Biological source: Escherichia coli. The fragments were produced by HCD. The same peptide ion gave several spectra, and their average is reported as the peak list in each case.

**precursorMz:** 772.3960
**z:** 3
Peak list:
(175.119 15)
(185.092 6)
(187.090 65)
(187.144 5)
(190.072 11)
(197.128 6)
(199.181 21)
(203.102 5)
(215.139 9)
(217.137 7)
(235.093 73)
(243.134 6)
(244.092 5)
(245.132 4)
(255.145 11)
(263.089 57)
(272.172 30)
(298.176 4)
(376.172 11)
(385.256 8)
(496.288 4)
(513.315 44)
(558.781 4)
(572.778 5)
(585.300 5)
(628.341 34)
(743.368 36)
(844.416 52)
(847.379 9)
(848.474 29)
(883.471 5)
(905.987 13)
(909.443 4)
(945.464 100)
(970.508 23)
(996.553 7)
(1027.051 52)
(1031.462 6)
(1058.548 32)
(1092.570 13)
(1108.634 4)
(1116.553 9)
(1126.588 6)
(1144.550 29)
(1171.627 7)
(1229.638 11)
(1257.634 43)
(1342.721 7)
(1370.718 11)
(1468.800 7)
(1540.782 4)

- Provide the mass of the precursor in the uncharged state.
  With 1.00728 as the proton mass, (m/z − 1.00728) × 3 = 2314.166 Da.

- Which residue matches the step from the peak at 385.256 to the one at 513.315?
  That is a gap of 128.059, so it matches glutamine (Q) (residue mass 128.059).

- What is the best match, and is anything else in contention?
  MMLEDARPSLLITTDDQLPR (99%)

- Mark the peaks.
  y1 175.12
PS internal 185.09
IT-CO internal 187.14
IT-H2O internal 197.13
TT internal 203.10
IT internal 215.14
ML-CO internal 217.14
a2 235.09
LE internal 243.13
DQ internal 244.09
ML internal 245.13
y2-NH3 255.15
b2 263.09
y2 272.17
PSL internal 298.18
b3 376.17
y3 385.26
y4-NH3 496.29
y4 513.32
b10(2+) 572.78
y5 628.34
y6 743.37
y7 844.42
b7 847.38
y15(2+) 848.47
y16(2+) 905.99
y8 945.46
y17(2+) 970.51
y18(2+) 1027.05
b9 1031.46
y9 1058.55
y19(2+) 1092.57
a10 1116.55
b10 1144.55
y10 1171.63
a11 1229.64
b11 1257.63
a12 1342.72
b12 1370.72
y13 1468.80

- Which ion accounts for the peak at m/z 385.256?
  The ion y3 gives the peak at m/z 385.256; it corresponds to the last 3 residues (LPR), charge 1+.

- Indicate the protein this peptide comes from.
  Enterobactin synthase component F (entF, P11454), residues 546 to 565.